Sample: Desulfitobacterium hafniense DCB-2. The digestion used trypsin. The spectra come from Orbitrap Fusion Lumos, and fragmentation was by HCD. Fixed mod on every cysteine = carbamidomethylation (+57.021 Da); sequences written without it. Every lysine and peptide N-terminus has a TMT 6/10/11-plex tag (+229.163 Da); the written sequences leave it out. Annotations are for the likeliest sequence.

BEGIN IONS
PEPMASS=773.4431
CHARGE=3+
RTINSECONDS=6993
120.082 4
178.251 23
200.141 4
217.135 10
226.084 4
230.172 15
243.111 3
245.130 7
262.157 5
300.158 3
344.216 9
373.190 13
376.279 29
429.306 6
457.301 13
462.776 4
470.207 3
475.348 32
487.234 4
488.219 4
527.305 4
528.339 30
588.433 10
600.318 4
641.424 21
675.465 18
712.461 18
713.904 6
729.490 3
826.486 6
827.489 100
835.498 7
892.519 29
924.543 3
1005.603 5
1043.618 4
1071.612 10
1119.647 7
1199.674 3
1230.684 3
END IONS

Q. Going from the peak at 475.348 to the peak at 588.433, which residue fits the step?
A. The gap comes to 113.085. The residue that fits is leucine or isoleucine (L/I), residue mass 113.084.

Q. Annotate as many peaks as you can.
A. [(120.082, "Imm-F"), (217.135, "int(PF-CO)"), (230.172, "tag ion"), (243.111, "int(QN)"), (245.130, "int(PF)"), (300.158, "int(LAD)"), (344.216, "b1"), (373.190, "int(PFQ)"), (376.279, "y1"), (429.306, "a2"), (457.301, "b2"), (475.348, "y2"), (487.234, "int(PFQN)"), (488.219, "int(DPFQ)"), (528.339, "b3"), (588.433, "y3"), (600.318, "int(PFQNL)"), (641.424, "b4"), (675.465, "y4"), (712.461, "b5"), (827.489, "b6"), (835.498, "y5"), (892.519, "y6"), (924.543, "b7"), (1005.603, "y7"), (1043.618, "a8"), (1071.612, "b8"), (1119.647, "y8"), (1199.674, "b9"), (1230.684, "y9-NH3")]

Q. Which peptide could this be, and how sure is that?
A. NIALADPFQNLGCSIVK - 99%

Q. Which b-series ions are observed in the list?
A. b1, b2, b3, b4, b5, b6, b7, b8 and b9.